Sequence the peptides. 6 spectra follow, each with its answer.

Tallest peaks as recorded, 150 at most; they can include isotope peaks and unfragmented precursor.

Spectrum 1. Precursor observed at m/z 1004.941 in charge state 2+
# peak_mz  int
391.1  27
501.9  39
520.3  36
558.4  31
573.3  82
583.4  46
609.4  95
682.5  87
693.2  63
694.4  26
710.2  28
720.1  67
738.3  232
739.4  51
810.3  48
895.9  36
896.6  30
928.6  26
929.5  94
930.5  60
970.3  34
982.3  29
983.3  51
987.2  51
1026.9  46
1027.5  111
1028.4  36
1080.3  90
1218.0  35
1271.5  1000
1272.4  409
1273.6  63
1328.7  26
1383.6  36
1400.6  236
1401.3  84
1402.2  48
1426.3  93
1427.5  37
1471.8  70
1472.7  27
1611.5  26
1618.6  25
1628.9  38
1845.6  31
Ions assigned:
- y5, 583.4
- y6 +V, 682.5
- y7 +Q, 810.3
- y8 +C(cam), 970.3
- y9 +G, 1027.5
- y11 +PF, 1271.5
- y12 +E, 1400.6
- y13 +A, 1471.8
- y14 +F, 1618.6
- y16++ +GD, 895.9
- b4, 391.1
- b6 +FA, 609.4
- b7 +E, 738.3
- b9 +PF, 982.3
- b13, 1426.3
- y12-NH3, 1383.6
- b5-H2O, 520.3
- b7-H2O, 720.1
- b15-NH3, 1611.5
- b17-NH3, 1845.6
- a7, 710.2
- b7 isotope, 739.4
- y9 isotope, 1028.4
- y11 isotope, 1272.4
- b13 isotope, 1427.5
- y13 isotope, 1472.7
Candidate: AFGDFAEPFGC(cam)QVSDFSK, 99%
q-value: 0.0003

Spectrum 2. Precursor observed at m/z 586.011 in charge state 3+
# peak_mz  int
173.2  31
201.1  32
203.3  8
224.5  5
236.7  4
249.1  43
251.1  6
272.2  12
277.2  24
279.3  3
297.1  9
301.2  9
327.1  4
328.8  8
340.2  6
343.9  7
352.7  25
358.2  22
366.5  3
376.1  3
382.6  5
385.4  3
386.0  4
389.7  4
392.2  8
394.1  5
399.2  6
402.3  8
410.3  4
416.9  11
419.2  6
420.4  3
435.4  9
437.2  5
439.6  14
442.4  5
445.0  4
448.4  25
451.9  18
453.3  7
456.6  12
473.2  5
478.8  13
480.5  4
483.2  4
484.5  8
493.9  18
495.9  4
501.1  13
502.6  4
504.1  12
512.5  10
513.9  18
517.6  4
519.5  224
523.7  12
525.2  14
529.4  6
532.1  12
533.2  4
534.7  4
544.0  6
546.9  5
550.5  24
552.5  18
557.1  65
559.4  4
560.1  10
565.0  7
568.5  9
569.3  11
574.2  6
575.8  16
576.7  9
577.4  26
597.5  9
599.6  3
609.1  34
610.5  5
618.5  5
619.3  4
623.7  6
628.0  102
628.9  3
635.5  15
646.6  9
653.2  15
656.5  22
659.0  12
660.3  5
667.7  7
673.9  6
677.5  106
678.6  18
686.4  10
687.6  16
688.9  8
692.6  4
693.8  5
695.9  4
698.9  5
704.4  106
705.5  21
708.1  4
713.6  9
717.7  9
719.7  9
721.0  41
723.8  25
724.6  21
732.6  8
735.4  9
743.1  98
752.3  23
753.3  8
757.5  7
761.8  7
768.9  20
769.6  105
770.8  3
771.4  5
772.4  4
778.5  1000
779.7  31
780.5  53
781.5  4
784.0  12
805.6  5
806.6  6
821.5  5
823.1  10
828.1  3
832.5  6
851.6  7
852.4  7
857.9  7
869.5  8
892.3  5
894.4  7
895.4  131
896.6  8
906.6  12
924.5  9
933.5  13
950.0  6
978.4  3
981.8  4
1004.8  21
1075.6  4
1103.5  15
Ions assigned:
- y6, 704.4
- y6++, 352.7
- y9 +ATK, 1004.8
- y11++ +IV, 609.1
- y12++ +H, 677.5
- y13++ +M, 743.1
- y14++ +A, 778.5
- y14+++, 519.5
- y15+++ +I, 557.1
- b2 +SI, 201.1
- b7, 752.3
- y14-H2O++, 769.6
- a2, 173.2
- b7 isotope, 753.3
Candidate: SIAMHIVATKPLFLSK, 99%
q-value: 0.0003

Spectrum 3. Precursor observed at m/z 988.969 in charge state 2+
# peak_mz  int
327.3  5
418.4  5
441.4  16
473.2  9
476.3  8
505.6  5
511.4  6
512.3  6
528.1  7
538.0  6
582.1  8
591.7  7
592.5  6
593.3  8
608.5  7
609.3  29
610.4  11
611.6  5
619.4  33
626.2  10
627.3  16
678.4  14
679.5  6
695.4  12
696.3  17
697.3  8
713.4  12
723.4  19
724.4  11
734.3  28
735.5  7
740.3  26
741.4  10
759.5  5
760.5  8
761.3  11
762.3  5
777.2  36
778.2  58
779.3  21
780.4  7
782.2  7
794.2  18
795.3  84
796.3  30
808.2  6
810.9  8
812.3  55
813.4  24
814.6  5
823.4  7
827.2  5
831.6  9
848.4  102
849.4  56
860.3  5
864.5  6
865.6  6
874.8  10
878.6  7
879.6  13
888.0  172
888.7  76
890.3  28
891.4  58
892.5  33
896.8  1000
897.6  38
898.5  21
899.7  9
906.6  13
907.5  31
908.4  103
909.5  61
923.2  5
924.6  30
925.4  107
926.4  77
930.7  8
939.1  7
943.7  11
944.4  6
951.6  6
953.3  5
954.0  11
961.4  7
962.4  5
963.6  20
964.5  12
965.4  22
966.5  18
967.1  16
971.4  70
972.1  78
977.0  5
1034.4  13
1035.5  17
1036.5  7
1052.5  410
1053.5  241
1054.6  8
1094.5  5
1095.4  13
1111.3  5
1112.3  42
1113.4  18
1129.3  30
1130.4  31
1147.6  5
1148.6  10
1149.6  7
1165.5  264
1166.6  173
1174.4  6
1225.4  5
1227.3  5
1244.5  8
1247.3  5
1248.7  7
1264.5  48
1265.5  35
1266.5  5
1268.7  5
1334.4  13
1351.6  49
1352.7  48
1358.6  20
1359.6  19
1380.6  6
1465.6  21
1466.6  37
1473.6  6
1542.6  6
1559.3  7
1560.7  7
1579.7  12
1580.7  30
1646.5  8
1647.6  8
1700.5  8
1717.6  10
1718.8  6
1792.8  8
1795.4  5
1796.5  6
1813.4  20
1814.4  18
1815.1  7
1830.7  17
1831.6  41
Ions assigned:
- y6, 619.4
- y7 +D, 734.3
- y8 +N, 848.4
- y10 +GF, 1052.5
- y11 +I, 1165.5
- y12 +V, 1264.5
- y13 +S, 1351.6
- y14 +N, 1465.6
- y17++ +PDN, 896.8
- b8, 812.3
- b9 +I, 925.4
- b11 +GF, 1129.3
- b6-NH3, 609.3
- b8-NH3, 795.3
- b9-H2O, 907.5
- b9-NH3, 908.4
- b10-NH3, 965.4
- b11-NH3, 1112.3
- b6-NH3 isotope, 610.4
- b8-NH3 isotope, 796.3
- b8 isotope, 813.4
- y8 isotope, 849.4
- b9-NH3 isotope, 909.5
- b9 isotope, 926.4
- b10-NH3 isotope, 966.5
- y10 isotope, 1053.5
- b11-NH3 isotope, 1113.4
- y11 isotope, 1166.6
- y12 isotope, 1265.5
- y13 isotope, 1352.7
Candidate: ANPDNNSVIGFNDNSSAIK, 99%
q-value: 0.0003

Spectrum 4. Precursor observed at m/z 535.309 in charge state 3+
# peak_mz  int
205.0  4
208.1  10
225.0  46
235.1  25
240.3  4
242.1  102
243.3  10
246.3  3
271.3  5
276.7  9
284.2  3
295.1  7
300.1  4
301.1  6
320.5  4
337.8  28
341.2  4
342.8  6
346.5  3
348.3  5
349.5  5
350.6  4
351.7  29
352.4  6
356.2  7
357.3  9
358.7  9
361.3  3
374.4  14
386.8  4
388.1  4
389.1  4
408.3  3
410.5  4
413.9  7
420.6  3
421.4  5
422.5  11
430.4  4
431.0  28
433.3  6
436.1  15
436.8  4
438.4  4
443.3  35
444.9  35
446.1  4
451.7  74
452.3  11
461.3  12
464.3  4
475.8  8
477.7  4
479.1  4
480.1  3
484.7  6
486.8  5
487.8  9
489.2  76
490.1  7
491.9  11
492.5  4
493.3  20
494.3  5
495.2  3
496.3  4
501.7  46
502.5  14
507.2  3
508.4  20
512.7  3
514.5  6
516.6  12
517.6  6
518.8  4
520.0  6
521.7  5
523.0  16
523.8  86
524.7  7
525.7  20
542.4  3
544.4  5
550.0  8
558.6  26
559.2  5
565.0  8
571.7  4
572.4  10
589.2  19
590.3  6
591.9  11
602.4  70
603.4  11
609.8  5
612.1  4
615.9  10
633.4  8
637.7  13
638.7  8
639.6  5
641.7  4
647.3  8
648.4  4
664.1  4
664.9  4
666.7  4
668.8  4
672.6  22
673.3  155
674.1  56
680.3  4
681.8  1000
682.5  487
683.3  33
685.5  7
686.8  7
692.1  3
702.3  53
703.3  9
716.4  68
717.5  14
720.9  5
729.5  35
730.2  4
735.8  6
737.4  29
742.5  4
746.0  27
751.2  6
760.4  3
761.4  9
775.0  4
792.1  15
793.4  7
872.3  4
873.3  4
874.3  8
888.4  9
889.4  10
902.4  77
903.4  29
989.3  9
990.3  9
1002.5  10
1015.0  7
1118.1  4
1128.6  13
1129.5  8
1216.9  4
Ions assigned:
- y4, 489.2
- y5 +L, 602.4
- y6 +N, 716.4
- y7 +W, 902.4
- y7++, 451.7
- y8++ +I, 508.4
- y11++ +PHL, 681.8
- y12++ +Q, 746.0
- b2 +LQ, 242.1
- b6, 702.3
- b6++, 351.7
- b7++ +W, 444.9
- b8++ +N, 501.7
- b9++ +L, 558.6
- b12++ +DQV, 729.5
- b2-NH3, 225.0
- y11-NH3++ or y11-H2O++, 673.3
- y4 isotope, 490.1
- y5 isotope, 603.4
- b6 isotope, 703.3
- y6 isotope, 717.5
- y7 isotope, 903.4
Candidate: LQPHLIWNLDQVK, 99%
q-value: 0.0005

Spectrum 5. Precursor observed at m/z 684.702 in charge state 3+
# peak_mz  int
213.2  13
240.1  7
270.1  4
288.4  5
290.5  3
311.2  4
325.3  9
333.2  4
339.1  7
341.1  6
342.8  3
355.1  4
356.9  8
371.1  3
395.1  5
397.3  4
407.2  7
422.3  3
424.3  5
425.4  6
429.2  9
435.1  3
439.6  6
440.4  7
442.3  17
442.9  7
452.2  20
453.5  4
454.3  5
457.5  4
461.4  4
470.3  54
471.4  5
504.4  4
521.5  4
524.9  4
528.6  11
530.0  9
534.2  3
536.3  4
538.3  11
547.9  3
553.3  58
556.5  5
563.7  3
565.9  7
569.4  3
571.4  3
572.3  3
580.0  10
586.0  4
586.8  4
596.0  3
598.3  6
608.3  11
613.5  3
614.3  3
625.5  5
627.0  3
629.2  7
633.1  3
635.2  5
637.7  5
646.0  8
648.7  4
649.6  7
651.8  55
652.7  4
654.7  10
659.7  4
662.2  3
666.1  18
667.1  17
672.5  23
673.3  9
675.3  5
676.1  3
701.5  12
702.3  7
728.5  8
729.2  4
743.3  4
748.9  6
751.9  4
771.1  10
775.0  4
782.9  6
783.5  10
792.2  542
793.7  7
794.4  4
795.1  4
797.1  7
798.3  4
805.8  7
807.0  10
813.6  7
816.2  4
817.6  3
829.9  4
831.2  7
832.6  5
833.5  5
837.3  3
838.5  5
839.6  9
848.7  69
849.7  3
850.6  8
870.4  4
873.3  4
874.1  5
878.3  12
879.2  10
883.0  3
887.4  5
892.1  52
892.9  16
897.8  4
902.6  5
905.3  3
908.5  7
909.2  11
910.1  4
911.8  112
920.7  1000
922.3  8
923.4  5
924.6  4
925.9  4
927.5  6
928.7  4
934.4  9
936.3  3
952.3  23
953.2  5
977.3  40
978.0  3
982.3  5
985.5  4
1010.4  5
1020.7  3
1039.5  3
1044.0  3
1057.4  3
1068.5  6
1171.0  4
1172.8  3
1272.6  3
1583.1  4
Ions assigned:
- y14++, 792.2
- y15++ +L, 848.7
- y16++ +S, 892.1
- y17++ +G, 920.7
- y18++ +L, 977.3
- y18+++, 651.8
- b5, 470.3
- y17-H2O++, 911.8
- b5 isotope, 471.4
Candidate: VLGSLPVNTMLDTLHQTGR, 90%
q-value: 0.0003

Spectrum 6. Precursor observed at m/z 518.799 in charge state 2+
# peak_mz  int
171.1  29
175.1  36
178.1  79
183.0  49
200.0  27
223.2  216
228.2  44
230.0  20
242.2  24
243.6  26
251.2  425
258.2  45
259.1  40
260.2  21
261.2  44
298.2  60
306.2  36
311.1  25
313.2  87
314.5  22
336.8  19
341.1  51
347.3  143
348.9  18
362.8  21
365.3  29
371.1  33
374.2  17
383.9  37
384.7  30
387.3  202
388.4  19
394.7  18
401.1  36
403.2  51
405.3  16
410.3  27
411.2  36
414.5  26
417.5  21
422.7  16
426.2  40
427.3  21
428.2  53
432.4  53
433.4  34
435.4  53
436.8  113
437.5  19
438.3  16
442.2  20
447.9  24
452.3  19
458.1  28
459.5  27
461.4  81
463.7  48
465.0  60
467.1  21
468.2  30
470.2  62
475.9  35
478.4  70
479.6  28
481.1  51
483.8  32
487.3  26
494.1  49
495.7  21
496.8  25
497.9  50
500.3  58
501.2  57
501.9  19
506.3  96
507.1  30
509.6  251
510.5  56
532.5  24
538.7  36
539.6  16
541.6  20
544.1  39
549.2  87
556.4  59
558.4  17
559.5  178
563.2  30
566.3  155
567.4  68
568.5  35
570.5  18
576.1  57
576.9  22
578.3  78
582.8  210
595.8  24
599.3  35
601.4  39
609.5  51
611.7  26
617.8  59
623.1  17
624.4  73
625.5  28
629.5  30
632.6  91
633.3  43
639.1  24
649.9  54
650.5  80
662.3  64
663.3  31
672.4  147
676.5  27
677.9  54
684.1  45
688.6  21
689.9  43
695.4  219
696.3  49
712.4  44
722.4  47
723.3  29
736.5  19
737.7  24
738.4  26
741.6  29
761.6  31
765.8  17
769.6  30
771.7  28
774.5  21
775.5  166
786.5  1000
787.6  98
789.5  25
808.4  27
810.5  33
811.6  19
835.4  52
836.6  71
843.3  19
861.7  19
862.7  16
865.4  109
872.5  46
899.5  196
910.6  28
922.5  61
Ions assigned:
- y1 +R, 175.1
- y3 +LV, 387.3
- y5 +GD, 559.5
- y6 +I, 672.4
- y7 +N, 786.5
- y8 +I, 899.5
- b2 +HI, 251.2
- b3 +N, 365.3
- b3-H2O, 347.3
- b4-NH3, 461.4
- a2, 223.2
- y3 isotope, 388.4
- y7 isotope, 787.6
Candidate: HINIGDLVR, 99%
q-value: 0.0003

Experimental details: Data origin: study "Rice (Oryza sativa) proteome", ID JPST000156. organism=Oryza sativa. Enzyme used for proteolysis: trypsin. The instrument used was LTQ Orbitrap. Expect fragment mass errors of up to 0.5 m/z.